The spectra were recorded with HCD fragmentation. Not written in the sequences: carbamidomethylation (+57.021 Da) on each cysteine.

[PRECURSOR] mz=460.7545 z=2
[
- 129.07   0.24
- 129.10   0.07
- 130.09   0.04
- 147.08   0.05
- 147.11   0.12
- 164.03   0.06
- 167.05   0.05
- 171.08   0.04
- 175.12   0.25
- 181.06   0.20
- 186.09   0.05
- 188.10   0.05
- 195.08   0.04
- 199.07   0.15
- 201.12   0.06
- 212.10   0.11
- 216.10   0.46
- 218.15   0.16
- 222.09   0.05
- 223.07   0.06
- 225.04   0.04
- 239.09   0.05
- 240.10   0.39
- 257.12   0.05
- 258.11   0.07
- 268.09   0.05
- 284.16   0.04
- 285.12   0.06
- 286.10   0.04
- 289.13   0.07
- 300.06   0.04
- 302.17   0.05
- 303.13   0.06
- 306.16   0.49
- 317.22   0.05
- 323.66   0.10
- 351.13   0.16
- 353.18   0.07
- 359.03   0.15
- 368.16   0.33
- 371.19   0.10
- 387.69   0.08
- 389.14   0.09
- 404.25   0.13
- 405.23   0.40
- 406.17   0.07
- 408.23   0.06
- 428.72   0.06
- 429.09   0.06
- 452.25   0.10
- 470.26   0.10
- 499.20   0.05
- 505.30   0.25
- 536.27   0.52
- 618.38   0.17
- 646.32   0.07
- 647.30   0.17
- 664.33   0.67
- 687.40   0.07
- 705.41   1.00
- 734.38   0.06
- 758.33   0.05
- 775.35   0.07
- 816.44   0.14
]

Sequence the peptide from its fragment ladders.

Precursor at m/z 460.7545 and 2+, hence neutral mass 919.494 Da.

y series (read from the C-terminus; start 19.018, water plus a proton):
y1 147.11: +128.09 = K
y2 218.15: +71.04 = A
y3 317.22: +99.07 = V
y4 404.25: +87.03 = S
y5 505.30: +101.05 = T
y6 618.38: +113.08 = L/I
y7 705.41: +87.03 = S
Subtracting the last y ion from MH+: 215.09 = possibly N + T, or Q + S

b series, reading in from the N-terminus, initial value a proton (1.007):
b2 216.10: +215.09 = possibly N + T, or Q + S
b3 303.13: +87.03 = S

These singly charged ions give only part of the sequence: [215.09]SLTSVAK. Each L may be isoleucine.

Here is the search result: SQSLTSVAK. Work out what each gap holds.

Gap 215.09 -> SQ (215.091)
The peptide's calculated mass is 919.497 Da.

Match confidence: very strong
Matched peaks:
mz,ion
147.11,y1 +K
218.15,y2 +A
317.22,y3 +V
404.25,y4 +S
505.30,y5 +T
618.38,y6 +L
705.41,y7 +S
216.10,b2 +SQ
303.13,b3 +S
129.10,y1-H2O
130.09,y1-NH3
201.12,y2-NH3
687.40,y7-H2O
816.44,y8-NH3
408.23,y8-H2O(2+)
199.07,b2-NH3
285.12,b3-H2O
286.10,b3-NH3
188.10,a2
284.16,int(SLT-H2O)
302.17,int(SLT)